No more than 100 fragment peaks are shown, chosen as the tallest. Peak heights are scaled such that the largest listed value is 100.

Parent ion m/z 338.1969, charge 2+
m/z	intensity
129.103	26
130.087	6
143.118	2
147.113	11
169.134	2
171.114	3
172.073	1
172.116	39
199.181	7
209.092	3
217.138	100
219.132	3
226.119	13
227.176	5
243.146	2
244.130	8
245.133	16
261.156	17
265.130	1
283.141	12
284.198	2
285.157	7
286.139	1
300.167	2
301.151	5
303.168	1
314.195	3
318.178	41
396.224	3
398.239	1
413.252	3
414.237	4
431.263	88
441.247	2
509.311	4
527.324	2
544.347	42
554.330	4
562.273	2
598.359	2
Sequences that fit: {"MILGNK": "35%", "MLLGNK": "30%", "MLIGNK": "30%"}
Interpreted peaks, taking the likeliest candidate: 217.14 a2, 431.26 y4, 544.35 y5, 318.18 y3, 129.10 y1-H2O, 261.16 y2, 245.13 b2, 147.11 y1, 244.13 y2-NH3, 199.18 IL-CO internal, 285.16 LGN internal, 130.09 y1-NH3, 227.18 IL internal, 301.15 y3-NH3, 414.24 y4-NH3, 171.11 LG internal, 413.25 y4-H2O, 243.15 y2-H2O, 300.17 y3-H2O, 527.32 y5-NH3, 143.12 LG-CO internal, 284.20 ILG internal, 398.24 ILGN internal, 172.07 GN internal

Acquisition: The biological material was derived from Homo sapiens. Proteins were cut into peptides with trypsin. Tandem mass spectra were obtained by HCD.